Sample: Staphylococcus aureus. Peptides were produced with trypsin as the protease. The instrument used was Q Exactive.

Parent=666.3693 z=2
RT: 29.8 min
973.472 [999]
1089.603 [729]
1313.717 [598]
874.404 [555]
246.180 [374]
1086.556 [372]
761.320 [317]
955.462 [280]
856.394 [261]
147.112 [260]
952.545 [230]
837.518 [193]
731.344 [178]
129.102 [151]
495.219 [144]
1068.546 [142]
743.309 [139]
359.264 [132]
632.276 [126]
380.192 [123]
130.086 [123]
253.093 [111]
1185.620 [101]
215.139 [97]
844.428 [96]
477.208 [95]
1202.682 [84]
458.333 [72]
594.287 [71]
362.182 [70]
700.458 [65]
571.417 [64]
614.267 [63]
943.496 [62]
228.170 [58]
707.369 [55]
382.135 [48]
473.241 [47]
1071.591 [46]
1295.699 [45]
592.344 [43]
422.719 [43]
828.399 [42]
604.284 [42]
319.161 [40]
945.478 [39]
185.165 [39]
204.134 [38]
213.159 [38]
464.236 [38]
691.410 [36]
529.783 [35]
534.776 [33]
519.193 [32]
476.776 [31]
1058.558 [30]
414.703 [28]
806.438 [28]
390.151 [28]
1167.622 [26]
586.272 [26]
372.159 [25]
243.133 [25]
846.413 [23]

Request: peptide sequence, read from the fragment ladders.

For the precursor at m/z 666.3693 in charge state 2+, the neutral mass is 1330.724 Da.

y series | from C-terminus | start H2O + H+ (19.018):
y1 147.112: +128.094 = K
y2 246.180: +99.068 = V
y3 359.264: +113.084 = L/I
y4 458.333: +99.069 = V
y5 571.417: +113.084 = L/I
y6 700.458: +129.041 = E
y7 837.518: +137.060 = H
y8 952.545: +115.027 = D
y9 1089.603: +137.058 = H
y10 1202.682: +113.079 = L/I
The whole peptide (MH+) lies 129.05 above the last y ion, matching E

b-ion ladder, read starting at the N-terminus, from a single proton (1.007):
b2 243.133: +242.126 = a gap consistent with E + L/I, or K + N
b3 380.192: +137.059 = H
b4 495.219: +115.027 = D
b5 632.276: +137.057 = H
b6 761.320: +129.044 = E
b7 874.404: +113.084 = L/I
b8 973.472: +99.068 = V
b9 1086.556: +113.084 = L/I
b10 1185.620: +99.064 = V
Step from the final b ion to the whole peptide (MH+ - H2O): 128.10 = K

Record: peptide EIHDHEIVIVK, matched; mass 1330.725 Da, calculated. Note that the steps do not separate L from I.

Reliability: 99%
Explained peaks:
129.102  y1-18
130.086  y1-17
147.112  y1
185.165  int IV-28
213.159  int IV
215.139  a2
228.170  y2-18
243.133  b2
246.180  y2
253.093  int HD
359.264  y3
362.182  b3-18
372.159  b6-18^2
380.192  b3
382.135  int DHE
390.151  int HDH
458.333  y4
476.776  y8^2
477.208  b4-18
495.219  b4
519.193  int HDHE
534.776  b9-18^2
571.417  y5
604.284  a5
614.267  b5-18
632.276  b5
700.458  y6
743.309  b6-18
761.320  b6
837.518  y7
846.413  a7
856.394  b7-18
874.404  b7
945.478  a8
952.545  y8
955.462  b8-18
973.472  b8
1058.558  a9
1068.546  b9-18
1071.591  y9-18
1086.556  b9
1089.603  y9
1167.622  b10-18
1185.620  b10
1202.682  y10